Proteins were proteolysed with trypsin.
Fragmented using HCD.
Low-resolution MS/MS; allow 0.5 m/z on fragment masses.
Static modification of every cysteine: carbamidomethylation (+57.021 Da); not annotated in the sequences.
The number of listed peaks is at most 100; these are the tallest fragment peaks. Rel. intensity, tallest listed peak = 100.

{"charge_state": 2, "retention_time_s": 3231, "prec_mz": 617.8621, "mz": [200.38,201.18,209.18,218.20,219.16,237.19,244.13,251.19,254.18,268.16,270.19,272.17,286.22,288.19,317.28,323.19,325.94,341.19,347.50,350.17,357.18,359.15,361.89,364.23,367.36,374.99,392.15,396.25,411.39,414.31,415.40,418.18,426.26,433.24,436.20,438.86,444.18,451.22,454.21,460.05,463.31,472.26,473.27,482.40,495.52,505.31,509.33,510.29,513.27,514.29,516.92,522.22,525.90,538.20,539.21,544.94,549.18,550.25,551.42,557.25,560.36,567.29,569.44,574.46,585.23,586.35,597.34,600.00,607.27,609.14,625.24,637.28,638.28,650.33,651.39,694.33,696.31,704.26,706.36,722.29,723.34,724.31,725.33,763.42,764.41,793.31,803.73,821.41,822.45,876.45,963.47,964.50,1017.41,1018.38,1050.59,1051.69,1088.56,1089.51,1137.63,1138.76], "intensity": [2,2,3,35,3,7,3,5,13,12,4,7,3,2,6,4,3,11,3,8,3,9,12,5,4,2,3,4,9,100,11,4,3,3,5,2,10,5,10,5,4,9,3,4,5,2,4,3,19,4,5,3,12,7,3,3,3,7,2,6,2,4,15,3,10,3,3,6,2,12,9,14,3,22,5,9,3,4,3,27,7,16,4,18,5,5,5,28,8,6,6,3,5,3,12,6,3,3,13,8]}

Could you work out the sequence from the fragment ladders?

Charge 2+ and m/z 617.8621 put the neutral mass of the precursor at 1233.710 Da.

y series | from C-terminus | start H2O + H+ (19.018):
y2 218.20: +199.18 = possibly A + K/Q
y4 414.31: +196.11 = possibly P + V
y5 513.27: +98.96 = V
y6 650.33: +137.06 = H
y7 763.42: +113.09 = L/I
y8 876.45: +113.03 = L/I
y9 963.47: +87.02 = S
y10 1050.59: +87.12 = S
y11 1137.63: +87.04 = S
Going from the last y ion to the whole peptide (MH+): 97.09 = P

Series: b; read from: N-terminus; start: a proton (1.007):
b? 272.17: +271.16 = possibly D + R
b? 359.15: +86.98 = S
b? 472.26: +113.11 = L/I
b? 585.23: +112.97 = L/I
b? 722.29: +137.06 = H
b? 821.41: +99.12 = V
b? 1088.56: +267.15 = an unresolved gap
Beyond the last b ion, up to the whole peptide (MH+, less water): 128.15 = K/Q

Joining the ladders at b 1088.56 and y 218.20: 71.04 = A

What the steps support is PSSSLLHV[196.11 Da]A(K/Q); they leave the rest open. Mass does not tell L from I, so L stands for either.

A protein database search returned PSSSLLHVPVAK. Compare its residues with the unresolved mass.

196.11 = PV (calculated 196.121)
Its calculated mass is 1233.708 Da, and the precursor gives 1233.710.

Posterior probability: 0.99
Marked peaks: {"218.20": "y2", "244.13": "a3", "254.18": "b3-H2O", "272.17": "b3", "341.19": "b4-H2O", "359.15": "b4", "361.89": "b7²⁺", "396.25": "y4-H2O", "411.39": "b8²⁺", "414.31": "y4", "415.40": "y4 13C", "444.18": "a5", "454.21": "b5-H2O", "472.26": "b5", "473.27": "b5 13C", "513.27": "y5", "514.29": "y5 13C", "525.90": "y10²⁺", "567.29": "b6-H2O", "569.44": "y11²⁺", "585.23": "b6", "586.35": "b6 13C", "609.14": "precursor-H2O²⁺", "650.33": "y6", "651.39": "y6 13C", "694.33": "a7", "704.26": "b7-H2O", "722.29": "b7", "723.34": "b7 13C", "763.42": "y7", "764.41": "y7 13C", "821.41": "b8", "822.45": "b8 13C", "876.45": "y8", "963.47": "y9", "964.50": "y9 13C", "1050.59": "y10", "1051.69": "y10 13C", "1088.56": "b11", "1089.51": "b11 13C", "1137.63": "y11", "1138.76": "y11 13C"}